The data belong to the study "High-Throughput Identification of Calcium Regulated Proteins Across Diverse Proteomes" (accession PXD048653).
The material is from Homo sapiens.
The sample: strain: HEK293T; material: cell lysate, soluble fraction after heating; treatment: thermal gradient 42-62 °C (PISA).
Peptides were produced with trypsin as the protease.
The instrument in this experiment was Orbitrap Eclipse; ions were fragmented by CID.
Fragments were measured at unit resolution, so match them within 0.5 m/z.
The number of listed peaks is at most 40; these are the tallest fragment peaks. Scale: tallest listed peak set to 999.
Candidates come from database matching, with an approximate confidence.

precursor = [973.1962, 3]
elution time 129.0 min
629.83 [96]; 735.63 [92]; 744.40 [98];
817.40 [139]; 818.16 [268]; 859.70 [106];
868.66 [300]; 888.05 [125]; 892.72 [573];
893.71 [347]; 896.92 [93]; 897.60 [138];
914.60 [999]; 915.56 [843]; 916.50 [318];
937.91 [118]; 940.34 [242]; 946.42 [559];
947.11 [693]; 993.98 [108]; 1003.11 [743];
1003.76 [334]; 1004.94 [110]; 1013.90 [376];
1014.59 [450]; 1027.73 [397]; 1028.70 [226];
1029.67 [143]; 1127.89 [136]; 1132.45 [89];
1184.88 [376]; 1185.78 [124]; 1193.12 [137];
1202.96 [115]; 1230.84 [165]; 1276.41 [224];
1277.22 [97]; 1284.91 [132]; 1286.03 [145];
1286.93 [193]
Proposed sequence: ASTSLK(tmtpro)PPTADLFTGVLPNGYNPPR
Estimated confidence: 0.90
Lower-ranked matches: none found
Mods: a TMTpro tag on K6
Molecular formula: C126[13C]7H210N32[15N]2O39
Monoisotopic mass: 2916.5670 Da
Share of listed intensity explained: 40%
Bond coverage: 7 of 24
Taxon: Homo sapiens
Observed mass: 2916.567 Da
Interpreted peaks:
629.83 [96] = n/a; 735.63 [92] = n/a; 744.40 [98] = b12++;
817.40 [139] = y7; 818.16 [268] = n/a; 859.70 [106] = n/a;
868.66 [300] = n/a; 888.05 [125] = n/a; 892.72 [573] = b6;
893.71 [347] = b6 isotope; 896.92 [93] = b15++; 897.60 [138] = y8-NH3;
914.60 [999] = y8; 915.56 [843] = n/a; 916.50 [318] = n/a;
937.91 [118] = n/a; 940.34 [242] = n/a; 946.42 [559] = b16++;
947.11 [693] = n/a; 993.98 [108] = n/a; 1003.11 [743] = n/a;
1003.76 [334] = n/a; 1004.94 [110] = n/a; 1013.90 [376] = y19++;
1014.59 [450] = n/a; 1027.73 [397] = y9; 1028.70 [226] = y9 isotope;
1029.67 [143] = n/a; 1127.89 [136] = b20-H2O++; 1132.45 [89] = n/a;
1184.88 [376] = n/a; 1185.78 [124] = n/a; 1193.12 [137] = n/a;
1202.96 [115] = n/a; 1230.84 [165] = a10; 1276.41 [224] = n/a;
1277.22 [97] = n/a; 1284.91 [132] = y12; 1286.03 [145] = n/a;
1286.93 [193] = n/a